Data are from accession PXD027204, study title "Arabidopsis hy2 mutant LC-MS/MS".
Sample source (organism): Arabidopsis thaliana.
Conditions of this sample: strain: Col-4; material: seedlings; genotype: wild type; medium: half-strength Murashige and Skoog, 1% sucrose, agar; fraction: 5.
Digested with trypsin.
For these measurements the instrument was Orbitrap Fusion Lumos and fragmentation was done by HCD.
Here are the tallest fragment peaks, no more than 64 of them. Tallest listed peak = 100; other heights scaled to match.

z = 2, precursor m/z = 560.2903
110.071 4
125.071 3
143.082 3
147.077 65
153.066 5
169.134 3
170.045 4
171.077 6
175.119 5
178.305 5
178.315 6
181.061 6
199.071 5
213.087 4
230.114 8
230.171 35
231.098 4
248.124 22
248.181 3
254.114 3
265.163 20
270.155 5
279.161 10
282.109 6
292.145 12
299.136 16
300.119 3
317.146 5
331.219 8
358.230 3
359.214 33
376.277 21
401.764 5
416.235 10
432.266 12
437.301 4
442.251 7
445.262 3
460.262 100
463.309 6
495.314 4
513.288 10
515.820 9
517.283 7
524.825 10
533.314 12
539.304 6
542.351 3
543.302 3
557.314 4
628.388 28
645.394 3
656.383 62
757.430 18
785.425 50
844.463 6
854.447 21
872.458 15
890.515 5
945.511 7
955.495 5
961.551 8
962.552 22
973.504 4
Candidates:
  [+229.1629]-ETPVESTQ (very high)
Formula: C44[13C]4H79N10[15N]O19
Calculated monoisotopic mass: 1118.5658 Da
Precursor mass error: +0.2 ppm
Cleavages seen: 7 of 7
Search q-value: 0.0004
Species: Arabidopsis thaliana
Order taken from the database: none
Ion assignments:
147.077: y(1)
230.114: y(2)-H2O
230.171: intact tag
231.098: y(2)-NH3
248.124: y(2)
317.146: y(3)-H2O
331.219: a(1)
359.214: b(1)
432.266: a(2)
442.251: b(2)-H2O
460.262: b(2)
539.304: b(3)-H2O
557.314: b(3)
628.388: a(4)
656.383: b(4)
757.430: a(5)
785.425: b(5)
844.463: a(6)
854.447: b(6)-H2O
872.458: b(6)
945.511: a(7)
955.495: b(7)-H2O
973.504: b(7)